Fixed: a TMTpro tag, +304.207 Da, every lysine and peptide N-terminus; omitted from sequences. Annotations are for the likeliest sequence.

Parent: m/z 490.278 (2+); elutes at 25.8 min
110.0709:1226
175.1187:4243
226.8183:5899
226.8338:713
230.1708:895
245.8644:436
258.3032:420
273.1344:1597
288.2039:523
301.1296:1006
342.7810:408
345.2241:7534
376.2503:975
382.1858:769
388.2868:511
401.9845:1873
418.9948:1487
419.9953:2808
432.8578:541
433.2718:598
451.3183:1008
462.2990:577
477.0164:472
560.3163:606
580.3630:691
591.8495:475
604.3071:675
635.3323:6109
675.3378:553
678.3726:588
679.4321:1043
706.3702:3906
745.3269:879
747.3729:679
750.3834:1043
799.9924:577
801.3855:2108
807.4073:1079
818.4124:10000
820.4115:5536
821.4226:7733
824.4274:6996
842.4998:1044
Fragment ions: y1 +R 175.1187, y3 +AV 345.2241, y6 +GSD 604.3071, b1 +A 376.2503, b2 +G 433.2718, b4 +SD 635.3323, b5 +A 706.3702, a5 678.3726
Putative peptide: AGSDAVR
Est. probability: 85%
Mods: only the fixed ones
Molecular formula: C34[13C]7H71N11[15N]2O14
Cleavages seen: 5 of 6
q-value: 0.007
Observed mass: 978.541 Da

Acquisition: For digestion, trypsin was used. Spectra from Orbitrap Fusion Lumos.